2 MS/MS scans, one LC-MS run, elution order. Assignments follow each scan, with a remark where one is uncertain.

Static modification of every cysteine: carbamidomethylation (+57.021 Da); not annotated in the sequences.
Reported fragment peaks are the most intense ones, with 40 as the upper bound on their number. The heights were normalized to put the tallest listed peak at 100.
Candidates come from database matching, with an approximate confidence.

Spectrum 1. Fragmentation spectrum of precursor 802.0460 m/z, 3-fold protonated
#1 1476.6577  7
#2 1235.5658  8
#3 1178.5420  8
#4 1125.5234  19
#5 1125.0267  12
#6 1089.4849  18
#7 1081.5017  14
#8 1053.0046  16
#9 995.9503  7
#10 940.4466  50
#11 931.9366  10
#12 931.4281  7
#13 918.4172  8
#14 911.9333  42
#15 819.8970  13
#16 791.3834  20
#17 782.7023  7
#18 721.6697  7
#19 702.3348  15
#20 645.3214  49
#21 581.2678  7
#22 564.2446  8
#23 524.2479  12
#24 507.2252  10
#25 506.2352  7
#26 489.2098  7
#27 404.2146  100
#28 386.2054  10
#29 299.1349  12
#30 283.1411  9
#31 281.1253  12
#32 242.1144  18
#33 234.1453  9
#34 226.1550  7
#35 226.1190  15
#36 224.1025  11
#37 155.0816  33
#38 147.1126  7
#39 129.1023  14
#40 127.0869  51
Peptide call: GPSGPQGPSGPPGPKGNSGEPGAPGNK and a sodium ion in place of a proton (+21.982 Da), position not fixed by the fragments
How sure: uncertain
Runners-up: -
Peaks accounted for: y1 (147.1126), y25 2+ (1125.5234), b2 (155.0816), b3 (242.1144), b4 (299.1349), b6 (524.2479), b7 (581.2678), b21 2+ (931.4281), y1-H2O (129.1023), y21-H2O 2+ (931.9366), b3-H2O (224.1025), b4-H2O (281.1253), b6-H2O (506.2352), b6-NH3 (507.2252), b7-NH3 (564.2446), a2 (127.0869), internal-PGA (226.1190), internal-GPQ (283.1411)

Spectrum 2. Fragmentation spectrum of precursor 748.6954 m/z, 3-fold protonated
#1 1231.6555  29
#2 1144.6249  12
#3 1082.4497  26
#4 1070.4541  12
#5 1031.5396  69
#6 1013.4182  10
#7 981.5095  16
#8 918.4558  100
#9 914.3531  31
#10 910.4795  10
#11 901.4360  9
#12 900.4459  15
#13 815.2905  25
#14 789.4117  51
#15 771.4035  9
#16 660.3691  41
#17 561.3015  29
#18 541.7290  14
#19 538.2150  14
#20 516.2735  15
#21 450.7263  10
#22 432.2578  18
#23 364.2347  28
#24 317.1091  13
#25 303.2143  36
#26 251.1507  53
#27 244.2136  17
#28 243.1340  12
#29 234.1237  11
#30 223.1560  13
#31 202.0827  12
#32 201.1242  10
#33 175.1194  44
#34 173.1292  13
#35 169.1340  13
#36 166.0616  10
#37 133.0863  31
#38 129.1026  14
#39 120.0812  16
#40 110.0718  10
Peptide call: LHLPADDVVSIIEEVEEKR with an iron(III) ion in place of three protons (+52.911 Da) (unlocalised)
How sure: probable
Runners-up: -
Peaks accounted for: y1 (175.1194), y2 (303.2143), y3 (432.2578), y4 (561.3015), y5 (660.3691), y6 (789.4117), y7 (918.4558), y8 (1031.5396), y8 2+ (516.2735), y9 (1144.6249), y10 (1231.6555), b2 (251.1507), b3 (364.2347), b7 (815.2905), b8 (914.3531), y6-H2O (771.4035), y7-H2O (900.4459), y7-NH3 (901.4360), y7-H2O 2+ (450.7263), b10-H2O (1082.4497), b10-H2O 2+ (541.7290), a2 (223.1560), internal-SI-CO (173.1292), internal-SI (201.1242), internal-IE (243.1340), immonium H (110.0718)

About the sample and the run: Species listed for the study: Homo sapiens and Mus musculus. Sample details: strain: SH-SY5Y; material: SH-SY5Y cells differentiated into neurons; genotype: wild type; treatment: anti-sacsin immunoprecipitation; extract: sacsin immunoprecipitation eluate; method: Q Exactive HF. The proteins underwent trypsin digestion. Fragmentation was done with HCD.